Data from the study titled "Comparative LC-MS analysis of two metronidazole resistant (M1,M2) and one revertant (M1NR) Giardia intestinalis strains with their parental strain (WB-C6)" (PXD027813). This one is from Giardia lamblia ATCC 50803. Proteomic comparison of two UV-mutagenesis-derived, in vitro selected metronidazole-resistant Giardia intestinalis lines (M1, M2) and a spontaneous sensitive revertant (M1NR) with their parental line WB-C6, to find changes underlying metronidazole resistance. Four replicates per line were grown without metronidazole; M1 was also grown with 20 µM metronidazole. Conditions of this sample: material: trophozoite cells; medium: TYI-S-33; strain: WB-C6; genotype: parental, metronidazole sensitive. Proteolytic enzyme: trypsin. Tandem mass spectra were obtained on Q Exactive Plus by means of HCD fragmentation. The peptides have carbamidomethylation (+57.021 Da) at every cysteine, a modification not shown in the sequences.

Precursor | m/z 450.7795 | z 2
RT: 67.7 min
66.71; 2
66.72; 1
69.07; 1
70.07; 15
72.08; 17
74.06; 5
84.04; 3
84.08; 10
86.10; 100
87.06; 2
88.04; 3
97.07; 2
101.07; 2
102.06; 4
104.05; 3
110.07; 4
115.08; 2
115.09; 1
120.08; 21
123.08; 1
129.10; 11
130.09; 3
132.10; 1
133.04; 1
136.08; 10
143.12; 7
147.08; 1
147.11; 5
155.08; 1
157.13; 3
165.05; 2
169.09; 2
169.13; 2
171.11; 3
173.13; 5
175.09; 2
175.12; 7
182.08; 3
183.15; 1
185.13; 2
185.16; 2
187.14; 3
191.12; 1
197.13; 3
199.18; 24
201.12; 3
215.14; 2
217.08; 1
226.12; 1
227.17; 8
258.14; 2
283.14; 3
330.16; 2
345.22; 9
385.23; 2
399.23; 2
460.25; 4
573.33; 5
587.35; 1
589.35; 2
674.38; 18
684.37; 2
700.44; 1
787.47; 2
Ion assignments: 175.12: y1 +R; 345.22: y3 +GL; 460.25: y4 +D; 573.33: y5 +L; 674.38: y6 +T; 787.47: y7 +L; 227.17: b2 +LL; 385.23: y7-H2O^2; 199.18: a2; 143.12: internal-GL-CO; 171.11: internal-GL; 187.14: internal-LT-CO; 197.13: internal-LT-H2O; 215.14: internal-LT; 330.16: internal-TLD; 74.06: immonium T; 86.10: immonium L/I; 88.04: immonium D
Suggested sequence: LLTLDGLR [confident]
Modified residues: none; Chemical formula: C40H73N11O12; Monoisotopic mass: 899.5440 Da; Mass error: +0.5 ppm; Matched intensity: 55%; Cleavages seen: 6 of 7; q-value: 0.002; From protein: glutamine--tRNA ligase (GL50803_009348, A8BT15)